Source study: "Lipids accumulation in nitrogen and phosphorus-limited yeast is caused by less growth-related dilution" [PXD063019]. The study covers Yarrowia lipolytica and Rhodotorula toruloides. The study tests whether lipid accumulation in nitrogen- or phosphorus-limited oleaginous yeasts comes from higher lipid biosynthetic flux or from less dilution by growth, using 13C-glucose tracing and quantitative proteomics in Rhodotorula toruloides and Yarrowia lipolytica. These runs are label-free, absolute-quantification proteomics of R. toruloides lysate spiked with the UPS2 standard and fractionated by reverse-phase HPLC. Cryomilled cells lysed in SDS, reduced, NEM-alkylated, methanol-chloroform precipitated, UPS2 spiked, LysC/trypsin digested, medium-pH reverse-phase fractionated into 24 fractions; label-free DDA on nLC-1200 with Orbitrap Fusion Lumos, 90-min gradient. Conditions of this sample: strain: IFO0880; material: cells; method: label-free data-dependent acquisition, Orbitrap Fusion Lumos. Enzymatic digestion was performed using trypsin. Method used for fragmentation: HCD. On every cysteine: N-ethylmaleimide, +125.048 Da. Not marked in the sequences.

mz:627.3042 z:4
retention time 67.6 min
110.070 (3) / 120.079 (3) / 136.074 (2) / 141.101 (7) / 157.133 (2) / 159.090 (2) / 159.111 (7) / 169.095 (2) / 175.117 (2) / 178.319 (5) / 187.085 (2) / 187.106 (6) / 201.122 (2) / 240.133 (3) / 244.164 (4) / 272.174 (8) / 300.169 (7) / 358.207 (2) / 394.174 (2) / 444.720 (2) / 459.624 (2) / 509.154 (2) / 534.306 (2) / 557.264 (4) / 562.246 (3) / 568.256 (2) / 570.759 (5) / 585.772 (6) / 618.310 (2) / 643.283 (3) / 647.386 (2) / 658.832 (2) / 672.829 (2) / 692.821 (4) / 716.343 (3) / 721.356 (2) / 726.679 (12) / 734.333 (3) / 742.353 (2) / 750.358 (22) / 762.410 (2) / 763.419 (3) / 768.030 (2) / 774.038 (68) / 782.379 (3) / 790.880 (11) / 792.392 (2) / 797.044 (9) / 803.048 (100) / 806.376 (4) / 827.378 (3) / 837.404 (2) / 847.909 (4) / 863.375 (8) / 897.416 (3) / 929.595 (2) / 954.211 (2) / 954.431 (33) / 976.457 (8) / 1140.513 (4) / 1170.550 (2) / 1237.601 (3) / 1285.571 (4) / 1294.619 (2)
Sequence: VSAACNRVPVVDGHLECMSIR (99%)
Mods: only the fixed ones | Formula: C105H172N32O33S3 | Calculated mass: 2505.1927 Da | Precursor error: -2.0 ppm | Measured neutral mass: 2505.188 Da
Peak labels: 803.048: y20 3+ | 774.038: y19 3+ | 750.358: y18 3+ | 726.679: y17 3+ | 790.880: y13 2+ | 863.375: y6 | 976.457: y7 | 159.111: a2 | 585.772: y9 2+ | 187.106: b2 | 557.264: y8 2+ | 692.821: y11 2+ | 1285.571: y10 | 110.070: immonium H | 240.133: b3-H2O | 643.283: y10 2+ | 827.378: b7 | 734.333: y5 | 169.095: b2-H2O | 1170.550: y9 | 742.353: y12 2+ | 175.117: y1 | 201.122: internal SI | 358.207: y3-NH3